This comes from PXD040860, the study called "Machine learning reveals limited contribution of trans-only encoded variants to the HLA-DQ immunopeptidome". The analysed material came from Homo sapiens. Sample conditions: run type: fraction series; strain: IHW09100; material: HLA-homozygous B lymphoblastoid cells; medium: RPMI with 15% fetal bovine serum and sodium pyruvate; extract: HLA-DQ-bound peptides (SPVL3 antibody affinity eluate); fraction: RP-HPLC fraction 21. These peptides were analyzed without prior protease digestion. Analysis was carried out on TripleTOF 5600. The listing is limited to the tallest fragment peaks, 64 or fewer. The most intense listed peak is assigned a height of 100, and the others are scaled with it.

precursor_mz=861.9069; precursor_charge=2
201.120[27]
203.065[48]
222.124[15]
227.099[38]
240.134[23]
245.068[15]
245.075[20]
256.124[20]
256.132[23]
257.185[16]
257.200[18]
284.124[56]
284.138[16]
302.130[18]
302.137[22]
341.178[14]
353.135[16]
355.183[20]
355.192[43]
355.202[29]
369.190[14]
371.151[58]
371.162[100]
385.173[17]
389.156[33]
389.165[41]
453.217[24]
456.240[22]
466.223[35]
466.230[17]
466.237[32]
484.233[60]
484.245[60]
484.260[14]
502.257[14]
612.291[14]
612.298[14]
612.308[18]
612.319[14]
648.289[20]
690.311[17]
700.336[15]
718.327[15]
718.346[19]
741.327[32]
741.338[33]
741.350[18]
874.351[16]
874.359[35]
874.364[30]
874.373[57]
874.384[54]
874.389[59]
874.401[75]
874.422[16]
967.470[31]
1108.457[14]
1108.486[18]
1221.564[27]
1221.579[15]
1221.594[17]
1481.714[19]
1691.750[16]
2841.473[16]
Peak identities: y5 (648.29) | y7 +PE (874.38) | y9 +SF (1108.49) | y10 +I (1221.56) | b2 +DS (203.07) | b3 +V (302.14) | b4 +S (389.17) | b5 +I (502.26) | y2-H2O (245.08) | b3-H2O (284.12) | b4-H2O (371.15) | b5-H2O (484.25) | PEK internal (355.20) | PEKEQ internal (612.30) | PEKEQE internal (741.35)
Peptide: DSVSIISFPEKEQED
Probability: 0.99
Calculated mass: 1721.7996 Da
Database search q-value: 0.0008
Protein match: Interferon gamma receptor 2 (IFNGR2, P38484)
Protein's organism: Homo sapiens
Observed mass: 1721.799 Da